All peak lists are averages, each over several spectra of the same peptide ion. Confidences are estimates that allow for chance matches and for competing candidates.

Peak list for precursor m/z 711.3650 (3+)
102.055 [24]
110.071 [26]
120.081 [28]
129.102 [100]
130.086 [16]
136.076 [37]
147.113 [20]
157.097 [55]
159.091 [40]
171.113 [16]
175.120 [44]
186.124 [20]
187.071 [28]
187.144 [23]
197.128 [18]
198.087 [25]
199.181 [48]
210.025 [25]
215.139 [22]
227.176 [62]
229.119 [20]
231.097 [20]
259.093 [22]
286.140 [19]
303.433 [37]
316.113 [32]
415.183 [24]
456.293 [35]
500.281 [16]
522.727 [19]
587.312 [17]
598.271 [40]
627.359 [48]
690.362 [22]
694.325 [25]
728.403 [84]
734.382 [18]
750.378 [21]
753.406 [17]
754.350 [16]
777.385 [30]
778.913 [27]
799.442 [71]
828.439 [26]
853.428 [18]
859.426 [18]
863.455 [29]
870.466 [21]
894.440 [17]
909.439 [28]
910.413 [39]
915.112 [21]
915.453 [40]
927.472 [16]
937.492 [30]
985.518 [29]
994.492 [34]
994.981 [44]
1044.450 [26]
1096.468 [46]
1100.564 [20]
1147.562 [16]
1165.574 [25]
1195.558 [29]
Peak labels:
175.120 → y1
456.293 → y4
627.359 → y6
728.403 → y7
799.442 → y8
985.518 → y9
778.913 → y15^2
828.439 → y16^2
215.139 → b2
1147.562 → b11
197.128 → b2-H2O
694.325 → b13-NH3^2
187.144 → a2
159.091 → imm W
Interpretation: LTDM(+15.99)VTVGKDAWATGNPALR
Est. probability: 90%
Could also be: n/a
Elemental formula: C92H150N26O30S | Theoretical neutral mass: 2131.0732 Da | Explained intensity: 26% | Cleavages seen: 9 of 19 | From protein: D-alanyl-D-alanine carboxypeptidase DacC (dacC, P08506) | Residues: 87-106 | Species: Escherichia coli | Order not shown by the fragments: L1-T2, D3-M4, T6-A11, G15-N16, P17-L19

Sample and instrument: Sample organism: Escherichia coli. Fragmentation method: HCD.